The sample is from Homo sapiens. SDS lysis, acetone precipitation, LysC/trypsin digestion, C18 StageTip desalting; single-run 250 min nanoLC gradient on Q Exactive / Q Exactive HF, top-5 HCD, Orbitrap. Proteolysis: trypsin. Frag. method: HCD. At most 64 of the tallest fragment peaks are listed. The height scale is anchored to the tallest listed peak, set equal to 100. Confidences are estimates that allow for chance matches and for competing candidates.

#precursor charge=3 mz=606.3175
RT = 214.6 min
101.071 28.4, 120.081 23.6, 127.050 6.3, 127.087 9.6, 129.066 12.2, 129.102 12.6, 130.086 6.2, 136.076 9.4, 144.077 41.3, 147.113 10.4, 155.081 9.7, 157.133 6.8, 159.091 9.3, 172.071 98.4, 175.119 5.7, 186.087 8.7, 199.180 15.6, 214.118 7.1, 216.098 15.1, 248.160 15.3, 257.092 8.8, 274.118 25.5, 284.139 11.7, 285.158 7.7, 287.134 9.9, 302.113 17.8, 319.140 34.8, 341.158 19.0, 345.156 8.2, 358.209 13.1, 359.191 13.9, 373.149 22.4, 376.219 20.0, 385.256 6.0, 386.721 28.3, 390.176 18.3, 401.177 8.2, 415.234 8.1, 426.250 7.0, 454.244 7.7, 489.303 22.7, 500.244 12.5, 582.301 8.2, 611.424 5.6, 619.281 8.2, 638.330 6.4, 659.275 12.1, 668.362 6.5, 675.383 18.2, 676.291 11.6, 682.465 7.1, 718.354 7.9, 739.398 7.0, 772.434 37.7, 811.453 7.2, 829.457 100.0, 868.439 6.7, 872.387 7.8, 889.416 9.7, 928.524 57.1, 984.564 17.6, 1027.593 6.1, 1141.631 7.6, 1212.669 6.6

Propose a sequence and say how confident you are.
[Carbamyl]-QFASQANVVGPWIQTK
Conf.: 99%

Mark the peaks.
y7 (829.457), b1 (172.071), y8 (928.524), a1 (144.077), y6 (772.434), b2 (319.140), imm(Q) (101.071), y6^2 (386.721), imm(F) (120.081), y4 (489.303), b3-NH3 (373.149), y3 (376.219), internal GPW (341.158), b3 (390.176), y5 (675.383), b2-NH3 (302.113), y2 (248.160), internal SQ (216.098), y3-NH3 (359.191), y3-H2O (358.209), y1-H2O (129.102), b6-NH3 (659.275), internal PW (284.139), y1 (147.113), internal ASQ (287.134), internal GP (155.081), b8 (889.416), internal GP-CO (127.087), imm(W) (159.091), internal AN (186.087), internal SQAN (401.177), y7^2 (415.234), b8-NH3 (872.387), internal ANV (285.158), internal GPWI (454.244), y10 (1141.631), y7-H2O (811.453), internal NV (214.118), y11 (1212.669), y1-NH3 (130.086), y9 (1027.593)

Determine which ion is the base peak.
The ion observed at m/z 829.457 is y7. It represents the last 7 residues (GPWIQTK), charge 1+.